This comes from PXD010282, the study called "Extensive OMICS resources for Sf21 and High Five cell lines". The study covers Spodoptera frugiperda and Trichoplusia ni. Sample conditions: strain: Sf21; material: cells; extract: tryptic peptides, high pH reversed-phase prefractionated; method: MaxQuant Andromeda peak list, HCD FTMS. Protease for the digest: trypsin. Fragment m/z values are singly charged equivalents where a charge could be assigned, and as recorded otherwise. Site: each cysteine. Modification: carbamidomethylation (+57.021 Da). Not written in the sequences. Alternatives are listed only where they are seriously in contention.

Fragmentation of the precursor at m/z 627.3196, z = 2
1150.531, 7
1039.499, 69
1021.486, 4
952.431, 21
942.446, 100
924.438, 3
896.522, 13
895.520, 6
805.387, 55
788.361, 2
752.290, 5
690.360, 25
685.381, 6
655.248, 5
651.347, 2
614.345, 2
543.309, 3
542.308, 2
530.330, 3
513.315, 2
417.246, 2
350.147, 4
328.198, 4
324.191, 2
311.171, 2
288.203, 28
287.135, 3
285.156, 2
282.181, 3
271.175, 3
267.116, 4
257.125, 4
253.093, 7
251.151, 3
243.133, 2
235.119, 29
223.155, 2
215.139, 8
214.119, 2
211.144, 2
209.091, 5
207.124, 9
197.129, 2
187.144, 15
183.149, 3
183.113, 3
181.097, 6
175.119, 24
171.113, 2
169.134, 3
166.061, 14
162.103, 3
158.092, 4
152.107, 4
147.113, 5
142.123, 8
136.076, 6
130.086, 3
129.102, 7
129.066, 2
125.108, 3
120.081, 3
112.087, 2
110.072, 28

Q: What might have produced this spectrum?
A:
1) LTPHDCLELR | 99%

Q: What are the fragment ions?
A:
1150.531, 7 [?]
1039.499, 69 [y(8)]
1021.486, 4 [y(8)-H2O]
952.431, 21 [?]
942.446, 100 [y(7)]
924.438, 3 [y(7)-H2O]
896.522, 13 [?]
895.520, 6 [?]
805.387, 55 [y(6)]
788.361, 2 [y(6)-NH3]
752.290, 5 [?]
690.360, 25 [y(5)]
685.381, 6 [?]
655.248, 5 [?]
651.347, 2 [?]
614.345, 2 [?]
543.309, 3 [?]
542.308, 2 [?]
530.330, 3 [y(4)]
513.315, 2 [?]
417.246, 2 [y(3)]
350.147, 4 [int. PHD]
328.198, 4 [?]
324.191, 2 [?]
311.171, 2 [?]
288.203, 28 [y(2)]
287.135, 3 [?]
285.156, 2 [?]
282.181, 3 [?]
271.175, 3 [y(2)-NH3]
267.116, 4 [?]
257.125, 4 [?]
253.093, 7 [int. HD]
251.151, 3 [?]
243.133, 2 [int. LE]
235.119, 29 [int. PH]
223.155, 2 [?]
215.139, 8 [b(2)]
214.119, 2 [?]
211.144, 2 [?]
209.091, 5 [?]
207.124, 9 [int. PH-CO]
197.129, 2 [b(2)-H2O]
187.144, 15 [a(2)]
183.149, 3 [?]
183.113, 3 [?]
181.097, 6 [?]
175.119, 24 [y(1)]
171.113, 2 [?]
169.134, 3 [?]
166.061, 14 [?]
162.103, 3 [?]
158.092, 4 [y(1)-NH3]
152.107, 4 [?]
147.113, 5 [?]
142.123, 8 [?]
136.076, 6 [?]
130.086, 3 [?]
129.102, 7 [?]
129.066, 2 [?]
125.108, 3 [?]
120.081, 3 [?]
112.087, 2 [imm. R-NH3]
110.072, 28 [imm. H]